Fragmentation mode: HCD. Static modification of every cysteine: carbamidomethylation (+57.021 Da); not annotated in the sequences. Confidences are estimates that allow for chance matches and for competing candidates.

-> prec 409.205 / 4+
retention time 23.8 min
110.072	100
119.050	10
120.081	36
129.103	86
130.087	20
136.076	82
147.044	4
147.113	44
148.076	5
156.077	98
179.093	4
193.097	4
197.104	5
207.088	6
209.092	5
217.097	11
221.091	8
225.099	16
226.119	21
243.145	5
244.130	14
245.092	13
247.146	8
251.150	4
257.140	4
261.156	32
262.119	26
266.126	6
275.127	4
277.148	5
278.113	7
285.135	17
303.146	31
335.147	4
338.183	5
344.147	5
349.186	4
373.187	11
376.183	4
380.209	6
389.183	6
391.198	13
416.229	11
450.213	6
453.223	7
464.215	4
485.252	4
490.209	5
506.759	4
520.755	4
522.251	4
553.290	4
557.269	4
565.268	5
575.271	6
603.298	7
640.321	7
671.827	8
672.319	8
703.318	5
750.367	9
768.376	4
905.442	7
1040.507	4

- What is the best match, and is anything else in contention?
  1. KYGGVSHHQSHLFH | very high, 99%

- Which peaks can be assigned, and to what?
  immonium H at 110.072, y1 at 156.077, immonium Y at 136.076, immonium F at 120.081, y2 at 303.146, int. GVS-H2O at 226.119, y2-H2O at 285.135, int. SH at 225.099, int. GVS at 244.130, y3 at 416.229, y6-H2O at 750.367, int. YG at 221.091, y12²⁺ at 671.827, y7 at 905.442, y7²⁺ at 453.223, int. YGG at 278.113, y5 at 640.321, int. HQ at 266.126, b4-NH3 at 389.183, int. SH-H2O at 207.088, int. SHL at 338.183, y9²⁺ at 565.268, int. SH-CO at 197.104, y4²⁺ at 277.148, y6-NH3²⁺ at 376.183, int. HH at 275.127, int. HL at 251.150, y6 at 768.376, b3 at 349.186, int. YG-CO at 193.097, int. SHLF at 485.252, y4 at 553.290

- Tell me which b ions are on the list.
  b3.

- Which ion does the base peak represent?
  That peak, m/z 110.072, is immonium H: the immonium ion of histidine.

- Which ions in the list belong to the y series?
  y1, y2, y3, y4, y5, y6, y7, y9 and y12.

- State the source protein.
  Carbohydrate sulfotransferase 9 (CHST9, Q7L1S5), residues 188 to 201.